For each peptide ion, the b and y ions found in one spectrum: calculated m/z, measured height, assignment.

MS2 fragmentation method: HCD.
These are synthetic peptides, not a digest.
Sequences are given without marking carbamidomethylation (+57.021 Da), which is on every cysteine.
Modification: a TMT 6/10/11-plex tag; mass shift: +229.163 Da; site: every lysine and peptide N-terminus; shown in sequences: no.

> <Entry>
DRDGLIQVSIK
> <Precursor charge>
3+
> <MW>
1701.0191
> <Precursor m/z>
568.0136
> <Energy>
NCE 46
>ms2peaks
251.153;5 = b2 2+,
308.666;27 = b3 2+,
337.177;29 = b4 2+,
345.197;21 = b1,
376.276;100 = y1,
393.719;25 = b5 2+,
450.261;15 = b6 2+,
489.360;33 = y2,
501.298;10 = b2,
514.290;37 = b7 2+,
563.825;4 = b8 2+,
576.392;57 = y3,
616.325;7 = b3,
673.347;9 = b4,
675.460;24 = y4,
786.431;20 = b5,
803.519;7 = y5,
899.515;12 = b6,
1027.573;8 = b7
END

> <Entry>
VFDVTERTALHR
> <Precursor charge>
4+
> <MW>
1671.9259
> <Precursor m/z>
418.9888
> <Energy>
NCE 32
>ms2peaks
156.593;2 = y2 2+,
175.119;22 = y1,
213.135;1 = y3 2+,
312.178;9 = y2,
328.518;2 = y8 3+,
329.239;35 = b1,
377.228;8 = y6 2+,
425.262;5 = y3,
441.749;20 = y7 2+,
476.307;27 = b2,
492.273;100 = y8 2+,
496.299;3 = y4,
538.801;1 = b7 2+,
541.807;22 = y9 2+,
589.324;2 = b8 2+,
591.334;80 = b3,
597.347;6 = y5,
599.320;14 = y10 2+,
624.843;3 = b9 2+,
672.855;1 = y11 2+,
681.385;1 = b10 2+,
690.402;4 = b4
END

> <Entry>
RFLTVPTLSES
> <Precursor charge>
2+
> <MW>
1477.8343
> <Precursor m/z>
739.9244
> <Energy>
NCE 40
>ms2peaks
106.050;14 = y1,
235.092;8 = y2,
322.124;8 = y3,
386.271;22 = b1,
423.774;54 = b5 2+,
435.209;2 = y4,
472.300;62 = b6 2+,
522.824;100 = b7 2+,
533.340;8 = b2,
579.366;24 = b8 2+,
622.882;15 = b9 2+,
633.309;8 = y6,
646.424;8 = b3,
747.471;40 = b4,
846.540;49 = b5,
1044.640;27 = b7,
1157.724;2 = b8,
1244.756;2 = b9
END